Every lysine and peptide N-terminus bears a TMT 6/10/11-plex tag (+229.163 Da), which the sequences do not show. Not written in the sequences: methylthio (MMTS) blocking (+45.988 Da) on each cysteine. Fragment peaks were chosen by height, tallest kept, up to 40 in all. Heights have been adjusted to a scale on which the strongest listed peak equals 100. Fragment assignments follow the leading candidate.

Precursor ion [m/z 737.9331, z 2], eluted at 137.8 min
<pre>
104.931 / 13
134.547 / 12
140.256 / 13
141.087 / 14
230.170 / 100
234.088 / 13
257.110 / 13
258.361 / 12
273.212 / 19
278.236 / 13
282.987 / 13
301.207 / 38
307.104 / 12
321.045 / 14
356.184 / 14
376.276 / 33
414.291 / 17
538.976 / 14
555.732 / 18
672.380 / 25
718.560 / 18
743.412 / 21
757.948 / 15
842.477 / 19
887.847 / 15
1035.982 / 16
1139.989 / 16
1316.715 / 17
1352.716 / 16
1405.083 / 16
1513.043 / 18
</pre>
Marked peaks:
m/z 230.170: whole tag
m/z 273.212: a1+
m/z 301.207: b1+
m/z 376.276: y1+
m/z 414.291: b2+
m/z 672.380: b4+
m/z 743.412: b5+
m/z 842.477: b6+
Possible sequences:
1. ALEEAVEQK (confidence 0.99)
Molecular formula: C59[13C]8H113N13[15N]2O21
Monoisotopic mass: 1473.8445 Da
Precursor mass error: +4.9 ppm
Explained intensity: 45%
Bond coverage: 6 of 8
Species: Oryctolagus cuniculus
Neutral mass: 1473.852 Da
Order not shown by the fragments: E7-Q8

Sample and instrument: In terms of species, the sample is from Oryctolagus cuniculus. Sample conditions: strain: New Zealand White; material: left ventricular myocardium; tmt channels: daunorubicin-treated and saline control, 3 animals each. Digest: trypsin. The fragmentation method was HCD, and the measurements were made on Q Exactive.